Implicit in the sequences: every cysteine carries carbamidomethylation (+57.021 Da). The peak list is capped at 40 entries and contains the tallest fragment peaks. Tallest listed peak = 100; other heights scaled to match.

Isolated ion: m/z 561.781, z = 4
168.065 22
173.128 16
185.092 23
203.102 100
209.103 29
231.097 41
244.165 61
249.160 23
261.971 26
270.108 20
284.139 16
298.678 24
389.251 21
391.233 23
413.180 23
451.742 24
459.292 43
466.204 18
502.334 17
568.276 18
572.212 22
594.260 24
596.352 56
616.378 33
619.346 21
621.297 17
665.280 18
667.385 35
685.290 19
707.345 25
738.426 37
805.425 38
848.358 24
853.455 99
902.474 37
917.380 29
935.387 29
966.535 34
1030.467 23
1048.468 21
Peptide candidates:
1. TESEM(ox)AHLYSLLDAAHAQLK - 90%
Modified residues: oxidation on M5; Formula: C97H154N26O33S; Source protein: TOM70 (MEDL_47687, A0A8S3U2T2)
Ions assigned: 203.102 (a2) | 231.097 (b2) | 298.678 (y5++) | 459.292 (y4) | 596.352 (y5) | 667.385 (y6) | 738.426 (y7) | 853.455 (y8) | 966.535 (y9)
Probable second peptide in the scan: KFEYNTPWEVFPK (3+), giving 244.165 (y2) | 391.233 (y3) | 568.276 (b4) | 619.346 (y5) | 805.425 (y6) | 902.474 (y7)

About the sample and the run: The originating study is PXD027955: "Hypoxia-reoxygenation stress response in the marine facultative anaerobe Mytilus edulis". This one is from Mytilus edulis. Sample conditions: material: digestive gland mitochondria; extract: phosphoprotein enrichment; treatment: normoxic control. The digest was prepared with trypsin. Measured on Q Exactive.